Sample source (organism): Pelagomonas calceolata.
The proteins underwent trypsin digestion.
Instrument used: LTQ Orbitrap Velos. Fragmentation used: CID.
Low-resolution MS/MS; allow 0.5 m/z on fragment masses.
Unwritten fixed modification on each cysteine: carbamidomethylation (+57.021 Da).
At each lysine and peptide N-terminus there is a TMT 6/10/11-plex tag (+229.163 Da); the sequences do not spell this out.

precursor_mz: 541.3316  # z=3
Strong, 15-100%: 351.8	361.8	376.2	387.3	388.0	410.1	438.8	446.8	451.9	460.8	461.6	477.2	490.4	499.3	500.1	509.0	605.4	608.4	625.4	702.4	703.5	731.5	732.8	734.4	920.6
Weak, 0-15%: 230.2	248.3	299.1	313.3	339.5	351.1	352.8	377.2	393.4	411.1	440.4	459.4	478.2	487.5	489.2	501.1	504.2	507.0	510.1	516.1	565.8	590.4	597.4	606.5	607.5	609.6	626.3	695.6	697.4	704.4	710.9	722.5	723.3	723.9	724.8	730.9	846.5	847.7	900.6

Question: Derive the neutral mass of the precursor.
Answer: 1620.973 Da, i.e. (m/z − 1.00728) × 3.

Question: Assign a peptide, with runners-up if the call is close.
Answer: RAPAPPTPAGTK, 0.99

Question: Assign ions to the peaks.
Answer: b8^2 at 509.0 | y5 at 702.4 | b7^2 at 460.8 | b5^2 at 361.8 | y8^2 at 499.3 | y1 at 376.2 | y5+i at 703.5 | b4-NH3 at 608.4 | y5^2 at 351.8 | y4 at 605.4 | b4 at 625.4 | b7-H2O^2 at 451.9 | b7 at 920.6 | b6^2 at 410.1 | y8-H2O^2 at 490.4 | y2 at 477.2 | b4-NH3+i at 609.6 | b5 at 722.5 | b4^2 at 313.3 | a4 at 597.4 | y1+i at 377.2 | y4+i at 606.5 | y7 at 900.6 | b4+i at 626.3

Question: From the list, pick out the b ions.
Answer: b4, b5, b6, b7 and b8.

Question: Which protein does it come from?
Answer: FHA domain-containing protein (PCAL00307_LOCUS4727, A0A7S3ZNZ0), residues 166 to 177; the same sequence is also encoded elsewhere (other genes: 1).

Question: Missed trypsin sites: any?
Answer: 1, on the C-terminal side of R1.